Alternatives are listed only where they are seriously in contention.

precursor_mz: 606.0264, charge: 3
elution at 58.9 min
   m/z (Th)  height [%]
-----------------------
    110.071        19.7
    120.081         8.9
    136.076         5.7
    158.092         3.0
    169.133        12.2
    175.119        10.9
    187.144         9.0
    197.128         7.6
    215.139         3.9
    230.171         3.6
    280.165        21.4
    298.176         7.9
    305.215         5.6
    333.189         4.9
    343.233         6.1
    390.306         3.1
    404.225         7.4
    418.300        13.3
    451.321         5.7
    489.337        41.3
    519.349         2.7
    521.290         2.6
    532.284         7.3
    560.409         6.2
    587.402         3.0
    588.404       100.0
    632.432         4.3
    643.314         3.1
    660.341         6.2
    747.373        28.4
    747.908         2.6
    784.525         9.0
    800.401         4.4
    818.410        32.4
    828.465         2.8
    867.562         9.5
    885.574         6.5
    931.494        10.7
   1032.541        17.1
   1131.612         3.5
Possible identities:
* (+304.21)-LAVPVTLASQQAGTR, probability 99%
Modifications: a TMTpro tag on the N-terminus | Elemental formula: C73[13C]7H139N21[15N]2O24 | Monoisotopic mass: 1815.0539 Da | Share of listed intensity explained: 85% | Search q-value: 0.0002 | Protein: AT-rich interactive domain-containing protein 3B (ARID3B, Q8IVW6) | Protein positions: 403-417 | Neutral mass: 1815.057 Da | Residues the ladder does not order: G13-T14
What each peak is: y1 +R (175.119), y3 +GT (333.189), y4 +A (404.225), y5 +Q (532.284), y6 +Q (660.341), y7 +S (747.373), y8 +A (818.410), y9 +L (931.494), y10 +T (1032.541), y11 +V (1131.612), b1 +(+304.21)-L (418.300), b2 +A (489.337), b3 +V (588.404), b5 +PV (784.525), b6 +T (885.574), y1-NH3 (158.092), y6-NH3 (643.314), y8-H2O (800.401), b6-H2O (867.562), a1 (390.306), a3 (560.409), int(VP-CO) (169.133), int(TL-CO) (187.144), int(VP) (197.128), int(TL) (215.139), int(PVT-H2O) (280.165), int(PVT) (298.176), cleaved tag (305.215)

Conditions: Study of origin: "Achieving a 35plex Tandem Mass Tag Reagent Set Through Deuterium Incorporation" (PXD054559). Sample: Homo sapiens. Recorded for this sample: material: cells. Protease: trypsin. Fragment ions were generated by HCD.